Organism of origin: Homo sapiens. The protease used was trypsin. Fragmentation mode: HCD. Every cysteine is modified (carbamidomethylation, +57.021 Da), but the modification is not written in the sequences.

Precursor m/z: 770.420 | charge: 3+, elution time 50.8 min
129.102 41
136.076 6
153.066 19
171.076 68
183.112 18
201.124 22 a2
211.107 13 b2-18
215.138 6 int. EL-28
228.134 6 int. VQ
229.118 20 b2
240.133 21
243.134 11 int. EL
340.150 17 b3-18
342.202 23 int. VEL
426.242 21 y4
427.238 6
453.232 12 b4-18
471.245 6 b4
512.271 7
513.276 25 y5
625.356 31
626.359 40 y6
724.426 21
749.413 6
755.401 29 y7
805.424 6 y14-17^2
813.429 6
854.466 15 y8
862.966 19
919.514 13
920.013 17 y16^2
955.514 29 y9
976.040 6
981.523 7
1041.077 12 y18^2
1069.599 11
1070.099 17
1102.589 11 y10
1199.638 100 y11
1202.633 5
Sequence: EVELIVQEK(ac)PFTVEISPGPR (secure, 99%)
Mods: acetylation on K9
Molecular formula: C105H169N25O33
Share of listed intensity explained: 57%
Bond coverage: 10 of 19
Taxon: Homo sapiens
Order taken from the database: E1-V2, E3-L4, I5-K9, P17-R20